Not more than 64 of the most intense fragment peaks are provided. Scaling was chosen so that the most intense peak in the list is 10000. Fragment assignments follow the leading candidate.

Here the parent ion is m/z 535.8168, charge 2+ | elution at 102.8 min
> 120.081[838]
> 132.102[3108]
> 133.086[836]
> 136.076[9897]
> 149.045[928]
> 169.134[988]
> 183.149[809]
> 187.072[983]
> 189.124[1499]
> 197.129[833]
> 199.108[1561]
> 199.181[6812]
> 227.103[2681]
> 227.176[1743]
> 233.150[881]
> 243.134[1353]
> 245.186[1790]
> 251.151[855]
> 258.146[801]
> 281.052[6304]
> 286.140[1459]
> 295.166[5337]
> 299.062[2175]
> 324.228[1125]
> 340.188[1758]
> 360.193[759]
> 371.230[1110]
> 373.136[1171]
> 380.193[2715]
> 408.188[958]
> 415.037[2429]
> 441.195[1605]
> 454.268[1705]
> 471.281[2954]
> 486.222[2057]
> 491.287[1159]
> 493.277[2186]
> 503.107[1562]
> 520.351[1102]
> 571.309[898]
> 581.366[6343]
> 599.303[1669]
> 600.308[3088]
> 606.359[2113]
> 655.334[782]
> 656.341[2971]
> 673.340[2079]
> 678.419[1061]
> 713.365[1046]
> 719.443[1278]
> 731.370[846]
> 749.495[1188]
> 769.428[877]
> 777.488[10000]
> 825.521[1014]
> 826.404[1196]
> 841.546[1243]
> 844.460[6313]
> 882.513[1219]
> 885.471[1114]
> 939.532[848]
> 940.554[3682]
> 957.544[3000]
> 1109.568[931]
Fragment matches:
y1+ +L	132.102
y2+ +G	189.124
y6+	731.370
y7+ +I	844.460
y8+ +L	957.544
b2+ +IL	227.176
b5+ +IEH	606.359
b6+ +L	719.443
b7+ +Y	882.513
b8+ +G	939.532
y6-H2O+	713.365
a2+	199.181
internal IEH	380.193
internal LIEH	493.277
imm Y	136.076
Best candidate: ILIEHLYGL
Confidence: 0.99
PTMs: none | Molecular formula: C52H83N11O13 | Monoisotopic mass: 1069.6172 Da | Protein match: Prolow-density lipoprotein receptor-related protein 1 (LRP1, Q07954) | Species: Homo sapiens | Residues the ladder does not order: E4-H5

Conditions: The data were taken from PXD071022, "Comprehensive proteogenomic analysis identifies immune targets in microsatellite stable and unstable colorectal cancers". Derived from Homo sapiens. Sample details: material: primary tumor tissue (colon); clinical group: colorectal adenocarcinoma; extract: HLA class I peptides (W6/32 immunoprecipitation). No digest: the peptides were measured without adding a protease. The experiment used Orbitrap Ascend as its mass spectrometer.